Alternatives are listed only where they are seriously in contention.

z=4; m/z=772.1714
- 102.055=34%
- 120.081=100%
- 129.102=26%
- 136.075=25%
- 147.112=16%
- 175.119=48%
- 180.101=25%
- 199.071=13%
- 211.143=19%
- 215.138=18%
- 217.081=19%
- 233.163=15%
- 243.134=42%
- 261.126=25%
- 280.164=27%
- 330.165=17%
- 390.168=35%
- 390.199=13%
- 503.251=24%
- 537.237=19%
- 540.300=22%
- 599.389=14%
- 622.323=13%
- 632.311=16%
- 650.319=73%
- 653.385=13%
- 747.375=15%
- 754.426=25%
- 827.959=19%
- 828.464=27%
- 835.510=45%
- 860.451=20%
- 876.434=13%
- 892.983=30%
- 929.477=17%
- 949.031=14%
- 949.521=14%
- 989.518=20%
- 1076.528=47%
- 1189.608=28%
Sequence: LM(+15.99)ELFPLSELIEFLEANEVPRPITLR 0.90
Formula: C142H229N33O41S
Theoretical neutral mass: 3084.6569 Da
Matched intensity: 80%
Cleavages seen: 12 of 25
From protein: 28S rRNA (cytosine-C(5))-methyltransferase (Nop2, Q922K7)
Location: 273-298
Species: Mus musculus
Residues the ladder does not order: L1-M2, S8-E9, I11-E12, L14-R21, P22-L25
Annotated peaks: y1 (175.119) | y5 (599.389) | y13^2 (754.426) | y14^2 (827.959) | y16^2 (949.031) | b2 (261.126) | b3 (390.168) | b4 (503.251) | b5 (650.319) | b6 (747.375) | b7 (860.451) | b9 (1076.528) | b10 (1189.608) | y7-NH3 (835.510) | b5-H2O (632.311) | b8-H2O (929.477) | a5 (622.323) | int. SE-H2O (199.071) | int. PL (211.143) | int. IT (215.138) | int. SE (217.081) | int. EL (243.134) | int. LSE (330.165) | int. ELF (390.199) | int. M(+15.99)ELF (537.237) | int. PLSEL (540.300) | int. PLSELI (653.385) | imm E (102.055) | imm F (120.081) | y14^2+i (828.464)

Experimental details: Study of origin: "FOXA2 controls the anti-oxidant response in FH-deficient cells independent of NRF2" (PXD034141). Material from Mus musculus was analysed. Experimental condition: strain: Fh1fl/fl cell line; material: cells; genotype: wild type (Fh1 floxed); time: 48 hours culture; extract: RIME immunoprecipitation, on-bead tryptic digest. Digestion was done with trypsin. Acquisition: HCD on Q Exactive HF.